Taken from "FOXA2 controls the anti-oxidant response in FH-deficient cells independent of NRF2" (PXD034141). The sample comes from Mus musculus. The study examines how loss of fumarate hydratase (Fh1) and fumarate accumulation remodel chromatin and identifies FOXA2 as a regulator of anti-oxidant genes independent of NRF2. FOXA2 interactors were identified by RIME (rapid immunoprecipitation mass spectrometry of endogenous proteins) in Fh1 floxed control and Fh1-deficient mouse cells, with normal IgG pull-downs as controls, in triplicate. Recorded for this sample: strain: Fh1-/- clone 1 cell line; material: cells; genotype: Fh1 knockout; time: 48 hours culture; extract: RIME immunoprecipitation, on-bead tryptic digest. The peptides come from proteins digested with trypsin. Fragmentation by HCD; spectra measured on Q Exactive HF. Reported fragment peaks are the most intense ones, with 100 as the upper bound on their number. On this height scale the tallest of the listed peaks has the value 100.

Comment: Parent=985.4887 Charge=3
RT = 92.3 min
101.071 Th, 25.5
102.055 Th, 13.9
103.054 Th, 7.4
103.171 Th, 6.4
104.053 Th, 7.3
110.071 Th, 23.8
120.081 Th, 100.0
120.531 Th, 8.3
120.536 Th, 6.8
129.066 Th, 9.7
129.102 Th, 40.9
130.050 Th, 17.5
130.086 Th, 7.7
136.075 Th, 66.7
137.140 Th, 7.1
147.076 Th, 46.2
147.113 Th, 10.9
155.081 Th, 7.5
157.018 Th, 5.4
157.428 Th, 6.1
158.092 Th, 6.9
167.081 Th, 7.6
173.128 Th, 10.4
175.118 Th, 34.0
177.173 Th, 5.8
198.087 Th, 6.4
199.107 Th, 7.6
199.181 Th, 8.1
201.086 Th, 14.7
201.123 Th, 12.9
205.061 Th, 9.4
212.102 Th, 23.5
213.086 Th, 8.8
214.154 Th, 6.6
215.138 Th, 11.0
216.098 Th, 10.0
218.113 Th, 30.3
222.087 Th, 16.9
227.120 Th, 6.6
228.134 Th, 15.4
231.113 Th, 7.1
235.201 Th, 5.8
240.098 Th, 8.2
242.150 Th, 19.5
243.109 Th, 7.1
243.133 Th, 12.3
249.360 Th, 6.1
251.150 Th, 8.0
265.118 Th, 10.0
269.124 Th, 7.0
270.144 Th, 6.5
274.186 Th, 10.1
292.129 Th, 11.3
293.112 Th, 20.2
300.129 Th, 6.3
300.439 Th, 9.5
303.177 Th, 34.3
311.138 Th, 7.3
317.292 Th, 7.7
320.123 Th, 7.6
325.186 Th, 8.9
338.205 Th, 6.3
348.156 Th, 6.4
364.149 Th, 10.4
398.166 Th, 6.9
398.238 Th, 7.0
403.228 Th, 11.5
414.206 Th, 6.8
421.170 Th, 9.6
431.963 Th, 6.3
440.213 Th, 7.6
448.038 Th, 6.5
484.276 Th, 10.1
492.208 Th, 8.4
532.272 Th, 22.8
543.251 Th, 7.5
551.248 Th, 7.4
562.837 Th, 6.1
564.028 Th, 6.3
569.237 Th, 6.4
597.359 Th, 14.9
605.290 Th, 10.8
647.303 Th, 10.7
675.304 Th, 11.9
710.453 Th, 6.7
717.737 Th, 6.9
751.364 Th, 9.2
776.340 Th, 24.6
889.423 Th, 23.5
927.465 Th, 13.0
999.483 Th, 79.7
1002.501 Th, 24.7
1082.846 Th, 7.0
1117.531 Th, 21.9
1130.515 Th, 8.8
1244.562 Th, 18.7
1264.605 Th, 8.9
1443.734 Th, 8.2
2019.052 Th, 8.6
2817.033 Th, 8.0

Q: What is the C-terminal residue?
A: Arginine (R).

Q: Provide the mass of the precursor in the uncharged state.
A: The neutral mass is 2953.444 Da, from (m/z − 1.00728) × 3.

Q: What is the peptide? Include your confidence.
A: QILEILNSTGVEYETFDILEDEEVR
Assignment confidence: 99%
Close rivals: nothing close

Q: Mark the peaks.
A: 175.118 is y1 | 274.186 is y2 | 403.228 is y3 | 532.272 is y4 | 647.303 is y5 | 776.340 is y6 | 889.423 is y7 | 1002.501 is y8 | 1117.531 is y9 | 1264.605 is y10 | 242.150 is b2 | 484.276 is b4 | 597.359 is b5 | 158.092 is y1-17 | 338.205 is b3-17 | 1443.734 is b13-17 | 101.071 is a1 | 214.154 is a2 | 364.149 is internal TFD | 102.055 is immonium E | 120.081 is immonium F | 136.075 is immonium Y

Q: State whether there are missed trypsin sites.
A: None were missed.

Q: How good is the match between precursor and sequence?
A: That is an error of -0.1 ppm, since the calculated m/z is 985.4888.